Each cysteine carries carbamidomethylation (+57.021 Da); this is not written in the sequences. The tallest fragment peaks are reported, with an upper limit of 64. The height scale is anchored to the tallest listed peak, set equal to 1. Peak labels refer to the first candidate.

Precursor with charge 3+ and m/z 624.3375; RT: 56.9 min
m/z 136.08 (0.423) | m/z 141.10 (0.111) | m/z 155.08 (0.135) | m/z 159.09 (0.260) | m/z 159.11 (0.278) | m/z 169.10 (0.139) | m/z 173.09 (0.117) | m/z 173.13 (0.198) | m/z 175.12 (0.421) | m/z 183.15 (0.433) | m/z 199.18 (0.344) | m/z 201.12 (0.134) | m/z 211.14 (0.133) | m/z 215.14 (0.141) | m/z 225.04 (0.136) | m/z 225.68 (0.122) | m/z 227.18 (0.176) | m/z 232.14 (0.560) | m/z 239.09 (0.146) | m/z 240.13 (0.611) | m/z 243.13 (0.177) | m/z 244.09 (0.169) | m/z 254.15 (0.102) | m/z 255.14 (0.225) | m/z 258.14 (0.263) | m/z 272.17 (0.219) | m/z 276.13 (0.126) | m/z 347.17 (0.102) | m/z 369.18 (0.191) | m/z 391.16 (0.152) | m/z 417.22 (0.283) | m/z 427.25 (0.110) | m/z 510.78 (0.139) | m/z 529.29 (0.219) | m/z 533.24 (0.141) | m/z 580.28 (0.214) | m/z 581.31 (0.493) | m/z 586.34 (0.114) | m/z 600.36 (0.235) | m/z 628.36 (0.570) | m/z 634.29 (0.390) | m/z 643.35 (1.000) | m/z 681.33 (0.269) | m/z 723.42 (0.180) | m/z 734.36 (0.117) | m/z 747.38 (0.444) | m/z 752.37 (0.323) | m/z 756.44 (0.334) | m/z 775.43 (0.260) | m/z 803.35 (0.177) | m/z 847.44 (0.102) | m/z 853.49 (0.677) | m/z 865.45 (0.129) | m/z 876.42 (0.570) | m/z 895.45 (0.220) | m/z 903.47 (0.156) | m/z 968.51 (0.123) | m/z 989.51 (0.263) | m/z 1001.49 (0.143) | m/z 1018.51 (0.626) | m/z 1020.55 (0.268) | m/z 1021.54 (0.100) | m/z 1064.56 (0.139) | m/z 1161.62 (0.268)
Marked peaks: 175.12 (y1) | 272.17 (y2) | 643.35 (y6) | 756.44 (y7) | 853.49 (y8) | 427.25 (y8++) | 968.51 (y9) | 529.29 (b4) | 628.36 (b5) | 775.43 (b6) | 1018.51 (b8) | 255.14 (y2-NH3) | 1001.49 (b8-NH3) | 600.36 (a5) | 240.13 (internal-LGS-H2O) | 258.14 (internal-LGS) | 391.16 (internal-FQD)
Leading candidate: RLQMVFQDPLGSLNPR (almost certain)
Mods: none | Precursor mass error: +1.2 ppm | Backbone bonds with an ion: 9 of 15 | Protein match: ATP-binding cassette domain-containing protein (OGH68_25865, A0ABY6IFC7) | Position in protein: 93-108 | Organism: Streptomyces peucetius | Neutral mass: 1869.991 Da

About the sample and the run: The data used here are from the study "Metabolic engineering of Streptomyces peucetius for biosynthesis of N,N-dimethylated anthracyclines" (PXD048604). The analysed material came from Streptomyces peucetius subsp. caesius. Proteins were proteolysed with trypsin. Peptides were fragmented with HCD and the spectra were recorded on Q Exactive HF.